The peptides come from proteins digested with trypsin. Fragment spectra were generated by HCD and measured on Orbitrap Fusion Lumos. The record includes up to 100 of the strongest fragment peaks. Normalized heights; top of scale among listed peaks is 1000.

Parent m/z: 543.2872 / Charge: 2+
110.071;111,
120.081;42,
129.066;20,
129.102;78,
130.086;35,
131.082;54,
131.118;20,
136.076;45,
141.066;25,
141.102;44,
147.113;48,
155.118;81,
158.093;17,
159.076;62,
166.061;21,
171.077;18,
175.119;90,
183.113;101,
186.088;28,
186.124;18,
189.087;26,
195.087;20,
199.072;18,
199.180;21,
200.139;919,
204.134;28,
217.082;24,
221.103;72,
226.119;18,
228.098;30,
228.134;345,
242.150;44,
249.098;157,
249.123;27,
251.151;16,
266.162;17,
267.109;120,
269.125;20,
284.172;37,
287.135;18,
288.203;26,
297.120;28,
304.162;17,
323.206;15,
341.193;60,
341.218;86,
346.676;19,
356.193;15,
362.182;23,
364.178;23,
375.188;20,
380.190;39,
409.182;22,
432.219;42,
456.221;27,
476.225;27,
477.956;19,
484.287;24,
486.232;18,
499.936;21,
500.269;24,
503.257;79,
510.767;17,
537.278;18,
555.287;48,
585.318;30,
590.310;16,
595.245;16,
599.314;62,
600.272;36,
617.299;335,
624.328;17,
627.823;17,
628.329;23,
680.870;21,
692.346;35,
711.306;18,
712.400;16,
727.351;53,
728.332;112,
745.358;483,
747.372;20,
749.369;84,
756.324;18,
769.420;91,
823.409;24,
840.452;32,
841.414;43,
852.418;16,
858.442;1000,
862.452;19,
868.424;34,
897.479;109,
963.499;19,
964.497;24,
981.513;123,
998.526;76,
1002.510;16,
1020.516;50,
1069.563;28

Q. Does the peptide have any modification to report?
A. No.

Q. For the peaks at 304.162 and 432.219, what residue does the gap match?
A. With a residue mass of 128.059, glutamine (Q) matches the gap of 128.057.

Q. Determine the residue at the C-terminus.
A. R (arginine).

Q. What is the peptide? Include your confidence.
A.
1. NILQNAQER	confident

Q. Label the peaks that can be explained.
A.
mz,ion
158.093,y1-NH3
175.119,y1
186.088,internal NA
200.139,a2
228.134,b2
242.150,internal LQ
287.135,y2-NH3
304.162,y2
323.206,b3-H2O
341.218,b3
356.193,internal LQN
364.178,y6-H2O 2+
432.219,y3
486.232,y4-NH3
503.257,y4
600.272,y5-NH3
617.299,y5
727.351,y6-H2O
728.332,y6-NH3
745.358,y6
841.414,y7-NH3
858.442,y7

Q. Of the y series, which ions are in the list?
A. y1, y2, y3, y4, y5, y6 and y7.

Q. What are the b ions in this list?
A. b2 and b3.

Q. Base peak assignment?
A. mz=858.442; ion=y7; description=the last 7 residues (LQNAQER), charge 1+